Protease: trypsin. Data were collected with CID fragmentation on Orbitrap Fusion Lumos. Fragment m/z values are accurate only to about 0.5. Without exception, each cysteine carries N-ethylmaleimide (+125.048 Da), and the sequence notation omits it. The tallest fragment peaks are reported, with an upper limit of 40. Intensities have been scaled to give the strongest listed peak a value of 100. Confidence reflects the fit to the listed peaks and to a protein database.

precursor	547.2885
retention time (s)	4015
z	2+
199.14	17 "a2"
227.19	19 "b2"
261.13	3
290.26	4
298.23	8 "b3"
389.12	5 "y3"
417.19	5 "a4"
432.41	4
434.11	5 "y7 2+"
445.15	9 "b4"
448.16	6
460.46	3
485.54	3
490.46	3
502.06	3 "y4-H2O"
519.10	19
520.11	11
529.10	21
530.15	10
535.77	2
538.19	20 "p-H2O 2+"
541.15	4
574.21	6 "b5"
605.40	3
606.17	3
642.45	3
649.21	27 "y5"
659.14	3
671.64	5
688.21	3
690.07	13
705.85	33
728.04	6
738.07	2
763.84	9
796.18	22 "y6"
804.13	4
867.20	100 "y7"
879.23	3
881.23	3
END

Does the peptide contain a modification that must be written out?
Modifications to report: none.

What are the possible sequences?
LIAFEMVDR
Assignment confidence: high

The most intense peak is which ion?
m/z 867.20, ion y7, the last 7 residues (AFEMVDR), charge 1+.

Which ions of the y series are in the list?
y3, y5, y6 and y7.

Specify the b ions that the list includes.
b2, b3, b4 and b5.